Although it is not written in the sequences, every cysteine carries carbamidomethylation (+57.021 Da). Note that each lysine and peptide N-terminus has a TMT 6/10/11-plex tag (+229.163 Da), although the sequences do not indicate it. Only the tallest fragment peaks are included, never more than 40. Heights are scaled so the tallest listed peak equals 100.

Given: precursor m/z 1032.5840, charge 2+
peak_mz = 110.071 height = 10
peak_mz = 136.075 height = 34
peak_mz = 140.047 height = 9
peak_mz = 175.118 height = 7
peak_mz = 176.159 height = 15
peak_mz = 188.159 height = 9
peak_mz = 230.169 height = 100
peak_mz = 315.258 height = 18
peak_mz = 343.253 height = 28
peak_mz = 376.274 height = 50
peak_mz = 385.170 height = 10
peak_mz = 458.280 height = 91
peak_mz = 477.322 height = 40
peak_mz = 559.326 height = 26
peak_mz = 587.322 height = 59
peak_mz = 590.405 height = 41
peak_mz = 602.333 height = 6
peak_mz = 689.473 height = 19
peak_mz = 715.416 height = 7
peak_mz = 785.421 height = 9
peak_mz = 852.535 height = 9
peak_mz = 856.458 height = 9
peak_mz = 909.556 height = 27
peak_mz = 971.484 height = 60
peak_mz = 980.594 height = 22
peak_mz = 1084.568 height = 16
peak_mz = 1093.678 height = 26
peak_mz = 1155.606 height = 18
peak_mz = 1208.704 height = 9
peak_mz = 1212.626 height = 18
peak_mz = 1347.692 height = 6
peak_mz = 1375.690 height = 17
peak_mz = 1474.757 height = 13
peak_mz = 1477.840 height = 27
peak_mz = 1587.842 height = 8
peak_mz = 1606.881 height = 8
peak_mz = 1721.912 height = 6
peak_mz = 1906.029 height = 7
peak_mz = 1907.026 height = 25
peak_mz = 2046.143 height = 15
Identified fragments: 136.075 [Imm-Y], 230.169 [whole tag], 315.258 [a1], 343.253 [b1], 376.274 [y1], 385.170 [int PTAD], 458.280 [b2], 477.322 [y2], 559.326 [a3], 587.322 [b3], 590.405 [y3], 689.473 [y4], 785.421 [b5], 852.535 [y5], 856.458 [b6], 909.556 [y6], 971.484 [b7], 980.594 [y7], 1084.568 [b8], 1093.678 [y8], 1155.606 [b9], 1208.704 [y9], 1212.626 [b10], 1347.692 [a11], 1375.690 [b11], 1474.757 [b12], 1477.840 [y12], 1587.842 [b13], 1606.881 [y13], 1721.912 [y14]
Suggested sequence: LDEPTADIAGYVLTK
Confidence: 99%
Alternatives: none in contention
Precursor mass error: -1.1 ppm
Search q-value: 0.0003
Observed mass: 2063.153 Da
Order not shown by the fragments: P4-T5

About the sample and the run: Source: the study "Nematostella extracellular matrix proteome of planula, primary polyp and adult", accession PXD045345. The sample was obtained from Nematostella vectensis. Sample details: material: decellularized mesoglea (extracellular matrix). Peptides were produced with trypsin as the protease. Spectrometer: Q Exactive.